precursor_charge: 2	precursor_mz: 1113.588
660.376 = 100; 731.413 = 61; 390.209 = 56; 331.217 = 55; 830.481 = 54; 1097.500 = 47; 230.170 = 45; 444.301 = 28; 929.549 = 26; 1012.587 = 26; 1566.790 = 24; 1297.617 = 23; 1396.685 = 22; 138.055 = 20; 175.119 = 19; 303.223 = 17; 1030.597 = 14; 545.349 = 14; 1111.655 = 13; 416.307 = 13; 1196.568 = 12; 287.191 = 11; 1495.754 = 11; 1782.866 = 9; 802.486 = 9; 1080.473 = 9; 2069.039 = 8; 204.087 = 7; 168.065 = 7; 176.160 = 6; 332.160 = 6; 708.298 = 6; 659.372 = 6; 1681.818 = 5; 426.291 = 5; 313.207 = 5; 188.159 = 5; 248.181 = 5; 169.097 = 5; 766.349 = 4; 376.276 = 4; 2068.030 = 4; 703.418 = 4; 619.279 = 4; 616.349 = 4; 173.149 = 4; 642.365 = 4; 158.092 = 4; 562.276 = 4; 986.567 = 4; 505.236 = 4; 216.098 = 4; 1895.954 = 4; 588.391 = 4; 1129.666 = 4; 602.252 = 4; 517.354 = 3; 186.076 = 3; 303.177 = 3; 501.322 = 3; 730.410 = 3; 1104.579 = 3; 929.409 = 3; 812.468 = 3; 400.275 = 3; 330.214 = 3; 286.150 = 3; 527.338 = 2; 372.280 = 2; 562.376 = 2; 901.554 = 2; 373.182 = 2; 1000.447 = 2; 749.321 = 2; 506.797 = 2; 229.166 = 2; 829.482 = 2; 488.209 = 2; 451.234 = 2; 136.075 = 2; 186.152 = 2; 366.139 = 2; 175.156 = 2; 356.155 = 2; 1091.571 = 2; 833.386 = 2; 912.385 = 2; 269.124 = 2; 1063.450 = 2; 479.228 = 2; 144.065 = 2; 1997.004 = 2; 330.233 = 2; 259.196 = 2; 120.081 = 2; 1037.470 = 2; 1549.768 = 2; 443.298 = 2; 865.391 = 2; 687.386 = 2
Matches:
1. [TMT6plex]-TITDAVVTVPAYFNDSQR 99%
Modifications: a TMT 6/10/11-plex tag on the N-terminus
Formula: C96[13C]4H157N24[15N]O32
Explained intensity: 83%
Bonds covered: 17 of 17
From protein: Heat shock protein 70 (Q2MJK5)
Residues: 137-154
Measured neutral mass: 2225.161 Da
Order not fixed by the main ion series: none
Ions assigned: 660.38 [b4], 731.41 [b5], 390.21 [y3], 331.22 [b1], 830.48 [b6], 1097.50 [y9], 230.17 [intact tag], 444.30 [b2], 929.55 [b7], 1012.59 [b8-H2O], 1566.79 [y14], 1297.62 [y11], 1396.69 [y12], 175.12 [y1], 303.22 [a1], 1030.60 [b8], 545.35 [b3], 1111.66 [b9-H2O], 416.31 [a2], 1196.57 [y10], 1495.75 [y13], 1782.87 [y16], 802.49 [a6], 1080.47 [y9-NH3], 332.16 [int(PAY)], 708.30 [int(PAYFND)], 1681.82 [y15], 426.29 [b2-H2O], 169.10 [int(PA)], 766.35 [y6], 703.42 [a5], 619.28 [y5], 642.37 [b4-H2O], 158.09 [y1-NH3], 505.24 [y4], 216.10 [int(SQ)], 1895.95 [y17], 1129.67 [b9], 602.25 [y5-NH3], 517.35 [a3], 303.18 [y2], 1104.58 [precursor-H2O++], 929.41 [y7], 812.47 [b6-H2O], 286.15 [y2-NH3], 527.34 [b3-H2O], 901.55 [a7], 373.18 [y3-NH3], 1000.45 [y8], 749.32 [y6-NH3], 488.21 [y4-NH3], 136.08 [imm(Y)], 912.39 [y7-NH3], 479.23 [int(PAYF)], 120.08 [imm(F)], 1549.77 [y14-NH3]

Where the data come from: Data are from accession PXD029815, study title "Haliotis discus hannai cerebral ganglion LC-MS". The biological material was derived from Haliotis discus hannai. Sample conditions: run type: fraction series; material: cerebral ganglion; time of day: 00:00 (group D) and 12:00 (group L) mixed in TMT set. The protease used was trypsin. How were the spectra acquired? On LTQ FT, using HCD.